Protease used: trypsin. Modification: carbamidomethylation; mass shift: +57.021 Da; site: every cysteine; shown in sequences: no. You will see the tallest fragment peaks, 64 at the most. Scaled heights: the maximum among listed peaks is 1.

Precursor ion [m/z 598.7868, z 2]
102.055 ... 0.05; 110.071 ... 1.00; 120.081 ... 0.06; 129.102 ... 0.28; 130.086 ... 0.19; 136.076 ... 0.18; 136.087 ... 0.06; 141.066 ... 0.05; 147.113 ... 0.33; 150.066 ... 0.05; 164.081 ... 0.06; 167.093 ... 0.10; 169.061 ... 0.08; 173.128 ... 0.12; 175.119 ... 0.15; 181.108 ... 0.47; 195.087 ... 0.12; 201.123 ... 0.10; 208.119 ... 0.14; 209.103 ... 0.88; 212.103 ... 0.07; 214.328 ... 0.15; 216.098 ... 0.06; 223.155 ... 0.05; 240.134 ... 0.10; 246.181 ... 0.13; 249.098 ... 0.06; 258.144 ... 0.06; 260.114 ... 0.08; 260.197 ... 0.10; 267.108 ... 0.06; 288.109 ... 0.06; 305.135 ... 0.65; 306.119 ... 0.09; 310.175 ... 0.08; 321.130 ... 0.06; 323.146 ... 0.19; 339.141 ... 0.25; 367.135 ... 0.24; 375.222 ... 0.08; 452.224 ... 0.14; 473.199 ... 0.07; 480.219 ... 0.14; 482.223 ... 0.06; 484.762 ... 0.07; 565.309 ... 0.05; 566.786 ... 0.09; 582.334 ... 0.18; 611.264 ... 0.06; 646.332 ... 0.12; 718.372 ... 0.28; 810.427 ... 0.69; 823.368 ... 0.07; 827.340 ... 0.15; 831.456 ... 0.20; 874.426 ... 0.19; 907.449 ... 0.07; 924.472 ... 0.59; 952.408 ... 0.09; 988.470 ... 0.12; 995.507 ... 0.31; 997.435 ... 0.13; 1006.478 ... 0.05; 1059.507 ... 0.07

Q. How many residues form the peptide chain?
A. Length: 10 residues.

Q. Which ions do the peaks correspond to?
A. y1 +R = 175.119; y5 = 646.332; y7 +PM = 874.426; y8 +N = 988.470; y9 +A = 1059.507; b2 +HA = 209.103; b3 +N = 323.146; y5-CH4SO = 582.334; y7-CH4SO = 810.427; y8-CH4SO = 924.472; y9-CH4SO = 995.507; b3-H2O = 305.135; b3-NH3 = 306.119; a2 = 181.108; prec-CH4SO²⁺ = 566.786; immonium H = 110.071

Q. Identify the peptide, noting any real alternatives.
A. {"HANPMPNLM[Oxidation]R": "95%"}

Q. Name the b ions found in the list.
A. b2 and b3.

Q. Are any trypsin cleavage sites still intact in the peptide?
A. None.